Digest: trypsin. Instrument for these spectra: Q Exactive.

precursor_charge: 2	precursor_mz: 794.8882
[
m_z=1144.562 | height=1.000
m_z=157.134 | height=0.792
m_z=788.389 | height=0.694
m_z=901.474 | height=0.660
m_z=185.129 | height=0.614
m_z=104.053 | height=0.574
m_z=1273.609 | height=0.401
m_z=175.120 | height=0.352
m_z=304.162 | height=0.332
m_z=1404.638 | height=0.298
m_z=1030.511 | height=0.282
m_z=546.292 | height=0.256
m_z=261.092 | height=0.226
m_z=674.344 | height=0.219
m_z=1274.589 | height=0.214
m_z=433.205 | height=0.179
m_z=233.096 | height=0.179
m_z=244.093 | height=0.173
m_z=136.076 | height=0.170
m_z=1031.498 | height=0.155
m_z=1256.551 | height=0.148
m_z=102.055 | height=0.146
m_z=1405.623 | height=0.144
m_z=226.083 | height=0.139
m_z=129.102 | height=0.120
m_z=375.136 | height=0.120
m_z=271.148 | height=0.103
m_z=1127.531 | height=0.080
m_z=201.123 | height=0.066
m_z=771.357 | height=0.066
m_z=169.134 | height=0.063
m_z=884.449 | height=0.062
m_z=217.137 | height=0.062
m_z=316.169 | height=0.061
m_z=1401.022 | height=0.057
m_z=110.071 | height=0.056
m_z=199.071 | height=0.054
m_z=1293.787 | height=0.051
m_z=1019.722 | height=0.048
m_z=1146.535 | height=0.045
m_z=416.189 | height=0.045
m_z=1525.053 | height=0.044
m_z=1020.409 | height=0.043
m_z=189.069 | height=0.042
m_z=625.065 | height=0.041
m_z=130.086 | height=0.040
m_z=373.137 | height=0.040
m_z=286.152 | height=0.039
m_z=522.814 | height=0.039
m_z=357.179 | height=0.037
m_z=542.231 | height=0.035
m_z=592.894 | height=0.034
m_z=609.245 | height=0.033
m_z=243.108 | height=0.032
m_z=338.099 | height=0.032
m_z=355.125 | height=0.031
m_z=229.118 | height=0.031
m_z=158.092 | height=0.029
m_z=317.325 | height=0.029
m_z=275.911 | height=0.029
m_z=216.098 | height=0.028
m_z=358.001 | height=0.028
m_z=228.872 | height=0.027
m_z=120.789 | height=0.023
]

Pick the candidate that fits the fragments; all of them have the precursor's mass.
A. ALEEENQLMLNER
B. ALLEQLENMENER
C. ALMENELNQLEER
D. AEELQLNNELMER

Answer: C

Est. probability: 0.99
Annotated peaks:
175.120: y1 +R
304.162: y2 +E
433.205: y3 +E
546.292: y4 +L
674.344: y5 +Q
788.389: y6 +N
901.474: y7 +L
1030.511: y8 +E
1144.562: y9 +N
1273.609: y10 +E
1404.638: y11 +M
185.129: b2 +AL
316.169: b3 +M
158.092: y1-NH3
286.152: y2-H2O
771.357: y6-NH3
884.449: y7-NH3
1127.531: y9-NH3
542.231: b5-NH3
157.134: a2
216.098: int EN-CO
226.083: int EN-H2O
233.096: int ME-CO
243.108: int NQ
244.093: int EN
261.092: int ME
355.125: int ENE-H2O
357.179: int NEL
373.137: int ENE
375.136: int MEN
102.055: immonium E
104.053: immonium M